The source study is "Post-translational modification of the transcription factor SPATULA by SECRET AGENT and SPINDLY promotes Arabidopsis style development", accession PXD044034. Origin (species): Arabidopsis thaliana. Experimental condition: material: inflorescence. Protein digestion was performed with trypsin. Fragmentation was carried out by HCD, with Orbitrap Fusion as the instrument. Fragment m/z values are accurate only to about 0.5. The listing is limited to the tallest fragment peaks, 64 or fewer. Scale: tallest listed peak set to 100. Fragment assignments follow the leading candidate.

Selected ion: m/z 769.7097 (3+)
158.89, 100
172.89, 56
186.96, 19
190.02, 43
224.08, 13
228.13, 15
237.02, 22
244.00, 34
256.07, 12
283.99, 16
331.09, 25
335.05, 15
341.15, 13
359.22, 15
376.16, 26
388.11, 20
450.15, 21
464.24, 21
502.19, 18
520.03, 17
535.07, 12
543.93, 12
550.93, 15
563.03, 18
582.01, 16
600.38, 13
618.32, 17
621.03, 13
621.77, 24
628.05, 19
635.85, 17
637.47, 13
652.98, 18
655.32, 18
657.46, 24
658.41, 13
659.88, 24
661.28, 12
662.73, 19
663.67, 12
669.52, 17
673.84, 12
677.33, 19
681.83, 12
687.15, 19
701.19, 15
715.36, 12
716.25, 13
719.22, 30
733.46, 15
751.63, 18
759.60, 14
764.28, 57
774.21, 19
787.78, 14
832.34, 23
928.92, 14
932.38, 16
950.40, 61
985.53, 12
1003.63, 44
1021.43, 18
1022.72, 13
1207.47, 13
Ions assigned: {"W immonium": 158.89, "b5++": 244.00, "y3": 335.05, "y4": 450.15, "b10++": 502.19, "b11++": 550.93, "b6": 618.32, "y11++": 652.98, "y6": 677.33, "b7": 719.22, "y7": 764.28, "b8": 832.34, "y8-H2O": 932.38, "y8": 950.40, "y9": 1021.43, "y10": 1207.47}
Candidate: KGETAMTINGPWAWSNIDTSK
Conf.: secure
Mods: none; Elemental formula: C101H155N27O33S; Error: +3.1 ppm; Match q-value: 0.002; Taxon: Escherichia coli; Termini: one end was not made by the enzyme